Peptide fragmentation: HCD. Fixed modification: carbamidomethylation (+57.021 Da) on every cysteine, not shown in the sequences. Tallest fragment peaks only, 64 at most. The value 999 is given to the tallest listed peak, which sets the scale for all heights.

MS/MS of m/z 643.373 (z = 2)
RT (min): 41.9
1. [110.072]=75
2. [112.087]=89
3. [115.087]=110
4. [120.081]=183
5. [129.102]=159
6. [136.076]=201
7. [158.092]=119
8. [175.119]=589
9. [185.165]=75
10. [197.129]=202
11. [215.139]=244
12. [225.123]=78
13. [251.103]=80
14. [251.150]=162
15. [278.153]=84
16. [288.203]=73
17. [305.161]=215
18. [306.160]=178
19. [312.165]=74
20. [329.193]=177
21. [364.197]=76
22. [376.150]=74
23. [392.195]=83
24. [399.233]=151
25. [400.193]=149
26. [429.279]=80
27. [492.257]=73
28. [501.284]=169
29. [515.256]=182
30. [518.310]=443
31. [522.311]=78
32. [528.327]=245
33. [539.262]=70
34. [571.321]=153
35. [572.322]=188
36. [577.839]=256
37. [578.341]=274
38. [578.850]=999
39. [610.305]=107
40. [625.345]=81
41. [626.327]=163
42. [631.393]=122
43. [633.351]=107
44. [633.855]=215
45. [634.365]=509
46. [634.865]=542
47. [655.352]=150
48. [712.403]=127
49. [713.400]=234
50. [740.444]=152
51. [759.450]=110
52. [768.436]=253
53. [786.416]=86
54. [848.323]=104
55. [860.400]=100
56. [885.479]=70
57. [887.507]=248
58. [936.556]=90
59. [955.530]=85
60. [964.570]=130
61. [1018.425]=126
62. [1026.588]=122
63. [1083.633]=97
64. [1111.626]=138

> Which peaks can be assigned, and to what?
175.119 [y1], 518.310 [y4], 631.393 [y5], 759.450 [y6], 887.507 [y7], 522.311 [y8++], 578.850 [y9++], 399.233 [b3], 655.352 [b5], 768.436 [b6], 1111.626 [b9], 158.092 [y1-NH3], 305.161 [y2-NH3], 501.284 [y4-NH3], 1026.588 [y8-NH3], 225.123 [b2-H2O], 215.139 [a2], 740.444 [a6], 1083.633 [a9], 634.365 [p-H2O++], 634.865 [p-NH3++], 197.129 [internal PV], 112.087 [imm. R-NH3], 120.081 [imm. F]

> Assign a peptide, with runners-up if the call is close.
EIRQQIPVFR, probability 0.99